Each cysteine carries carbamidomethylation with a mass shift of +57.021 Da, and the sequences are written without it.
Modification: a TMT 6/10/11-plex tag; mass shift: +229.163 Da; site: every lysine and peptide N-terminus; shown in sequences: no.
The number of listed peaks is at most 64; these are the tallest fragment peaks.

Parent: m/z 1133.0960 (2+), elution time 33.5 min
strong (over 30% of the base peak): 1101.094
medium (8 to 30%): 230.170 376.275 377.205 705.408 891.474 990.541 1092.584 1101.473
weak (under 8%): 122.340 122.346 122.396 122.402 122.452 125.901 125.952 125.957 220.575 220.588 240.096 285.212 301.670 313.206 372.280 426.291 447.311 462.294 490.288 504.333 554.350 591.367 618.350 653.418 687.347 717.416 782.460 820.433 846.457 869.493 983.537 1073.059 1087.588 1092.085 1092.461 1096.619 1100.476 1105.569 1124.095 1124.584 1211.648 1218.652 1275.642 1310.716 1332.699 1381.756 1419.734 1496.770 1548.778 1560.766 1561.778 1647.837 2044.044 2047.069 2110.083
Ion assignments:
* 230.170 = tag ion
* 376.275 = y1
* 377.205 = b1
* 426.291 = b2-CH4SO
* 447.311 = y2
* 462.294 = a2
* 490.288 = b2
* 504.333 = y3
* 554.350 = b3-CH4SO
* 591.367 = y4
* 618.350 = b3
* 653.418 = b4-CH4SO
* 705.408 = y5
* 717.416 = b4
* 782.460 = b5-CH4SO
* 820.433 = y6
* 846.457 = b5
* 869.493 = b6-CH4SO
* 891.474 = y7
* 983.537 = b7-CH4SO
* 990.541 = y8
* 1096.619 = b8-CH4SO
* 1101.094 = precursor-CH4SO^2
* 1105.569 = y9
* 1124.095 = precursor-H2O^2
* 1124.584 = precursor-NH3^2
* 1211.648 = b9-CH4SO
* 1218.652 = y10
* 1275.642 = b9
* 1310.716 = b10-CH4SO
* 1332.699 = y11
* 1381.756 = b11-CH4SO
* 1419.734 = y12
* 1496.770 = b12-CH4SO
* 1548.778 = y13
* 1560.766 = b12
* 1561.778 = b12 isotope
* 1647.837 = y14
Putative IDs:
* M[+15.9949]IQVESNLDVADNSGAK: confident
Modifications: oxidation on M1
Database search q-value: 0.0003
From protein: Large ribosomal subunit protein uL14 (rplN, A0A6P1ZDW1)
Location: 1-17
Measured neutral mass: 2264.177 Da
Order taken from the database: none

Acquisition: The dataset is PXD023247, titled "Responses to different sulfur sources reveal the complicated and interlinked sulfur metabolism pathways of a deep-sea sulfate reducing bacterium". Taxon: Oceanidesulfovibrio marinus. Sample conditions: run type: fraction series; strain: CS1; material: cells. Proteins were subjected to digestion with trypsin. MS instrument: Q Exactive Plus | fragmentation: HCD.